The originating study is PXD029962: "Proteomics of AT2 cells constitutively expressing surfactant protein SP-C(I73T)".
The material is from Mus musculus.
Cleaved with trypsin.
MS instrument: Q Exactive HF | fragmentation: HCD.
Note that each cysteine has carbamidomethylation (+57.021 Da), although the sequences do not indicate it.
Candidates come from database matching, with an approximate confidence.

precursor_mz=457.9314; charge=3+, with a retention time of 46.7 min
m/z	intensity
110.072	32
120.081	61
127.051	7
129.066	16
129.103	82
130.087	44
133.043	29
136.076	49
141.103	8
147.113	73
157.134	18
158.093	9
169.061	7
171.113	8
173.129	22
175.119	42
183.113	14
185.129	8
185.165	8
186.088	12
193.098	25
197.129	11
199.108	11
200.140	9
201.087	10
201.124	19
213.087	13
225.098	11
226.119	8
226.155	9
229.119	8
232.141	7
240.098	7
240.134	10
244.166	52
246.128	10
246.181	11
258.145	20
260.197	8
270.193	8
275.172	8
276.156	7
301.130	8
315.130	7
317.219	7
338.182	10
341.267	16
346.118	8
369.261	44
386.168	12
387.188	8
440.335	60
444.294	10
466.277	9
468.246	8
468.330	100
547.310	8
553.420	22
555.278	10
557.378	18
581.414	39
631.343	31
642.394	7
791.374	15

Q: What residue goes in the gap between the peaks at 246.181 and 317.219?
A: The observed gap, 71.038, agrees with the residue mass of alanine (A), 71.037.

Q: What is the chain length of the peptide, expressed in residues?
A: It has 12 residues.

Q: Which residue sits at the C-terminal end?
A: That is lysine (K).

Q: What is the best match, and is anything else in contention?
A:
1. RIVVLCGQEAVK - 99%

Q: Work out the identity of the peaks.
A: 468.33 is b4, 129.10 is y1-H2O, 147.11 is y1, 440.34 is a4, 130.09 is y1-NH3, 369.26 is b3, 581.41 is b5, 631.34 is y6, 133.04 is imm(C(cam)), 553.42 is a5, 341.27 is a3, 791.37 is y7, 386.17 is internal-GQEA, 246.18 is y2, 226.16 is b4-NH3++, 270.19 is b2, 346.12 is internal-CGQ, 387.19 is y7-H2O++, 315.13 is internal-GQE, 317.22 is y3

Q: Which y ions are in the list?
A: y1, y2, y3, y6 and y7.

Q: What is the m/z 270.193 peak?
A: Peak at m/z 270.193, assigned b2: the first 2 residues (RI), charge 1+.

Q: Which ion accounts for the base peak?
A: The signal at m/z 468.330 is annotated b4: the first 4 residues (RIVV), charge 1+.

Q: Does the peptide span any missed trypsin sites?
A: The peptide has 1, after R1.